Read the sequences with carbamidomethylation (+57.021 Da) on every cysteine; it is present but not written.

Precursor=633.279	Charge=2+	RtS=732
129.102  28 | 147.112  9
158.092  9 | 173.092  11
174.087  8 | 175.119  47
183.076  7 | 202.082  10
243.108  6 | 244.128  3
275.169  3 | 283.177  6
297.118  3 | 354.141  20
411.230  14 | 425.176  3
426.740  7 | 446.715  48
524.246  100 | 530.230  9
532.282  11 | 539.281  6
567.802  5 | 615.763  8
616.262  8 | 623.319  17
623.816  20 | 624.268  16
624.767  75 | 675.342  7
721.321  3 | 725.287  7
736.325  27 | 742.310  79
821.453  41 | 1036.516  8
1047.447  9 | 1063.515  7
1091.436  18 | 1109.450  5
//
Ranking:
* NSGDRPDYGER, firm
Molecular formula: C50H76N18O21
Calculated mass: 1264.5432 Da
Measured neutral mass: 1264.543 Da
Explained peaks: 524.25 = y4, 742.31 = b7, 624.77 = precursor-NH3²⁺, 446.72 = y7²⁺, 175.12 = y1, 736.33 = y6, 1091.44 = b10, 624.27 = precursor-H2O²⁺, 202.08 = b2, 530.23 = b5, 1047.45 = y9-NH3, 158.09 = y1-NH3, 174.09 = a2, 725.29 = b7-NH3

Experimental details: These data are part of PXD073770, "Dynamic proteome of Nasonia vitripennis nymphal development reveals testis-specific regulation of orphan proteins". Organism(s): Nasonia vitripennis. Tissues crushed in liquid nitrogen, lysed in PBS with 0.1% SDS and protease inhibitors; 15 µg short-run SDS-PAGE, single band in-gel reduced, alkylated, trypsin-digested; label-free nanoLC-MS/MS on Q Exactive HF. Proteolysis was carried out with trypsin. Instrument | Q Exactive HF.